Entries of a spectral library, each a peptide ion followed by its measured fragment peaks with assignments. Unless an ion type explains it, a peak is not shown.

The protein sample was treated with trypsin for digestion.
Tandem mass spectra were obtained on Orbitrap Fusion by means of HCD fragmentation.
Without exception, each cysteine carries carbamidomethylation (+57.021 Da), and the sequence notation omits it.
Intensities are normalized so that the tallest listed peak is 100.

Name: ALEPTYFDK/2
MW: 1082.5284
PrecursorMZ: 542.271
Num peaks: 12
120.081 35 imm(F)
129.102 39 y1-H2O+
130.086 14 y1-NH3+
136.076 95 imm(Y)
147.113 29 y1+
157.133 100 a2+
185.128 74 b2+
314.171 11 b3+
409.208 11 y3+
770.373 56 y6+
881.406 15 y7-H2O+
899.414 19 y7+
Probability: 95%

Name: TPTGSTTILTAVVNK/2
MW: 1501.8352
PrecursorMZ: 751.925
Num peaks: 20
129.102 48 y1-H2O+
130.087 13 y1-NH3+
147.113 35 y1+
171.113 69 a2+
199.108 67 b2+
244.130 18 y2-NH3+
256.130 16 internal-PTG
261.156 100 y2+
300.156 21 b3+
357.177 43 b4+
360.225 57 y3+
426.197 15 b5-H2O+
459.293 22 y4+
530.330 24 y5+
631.376 24 y6+
701.404 24 y14++
744.460 38 y7+
958.596 26 y9+
1203.687 31 y12+
1304.741 27 y13+
Probability: 99%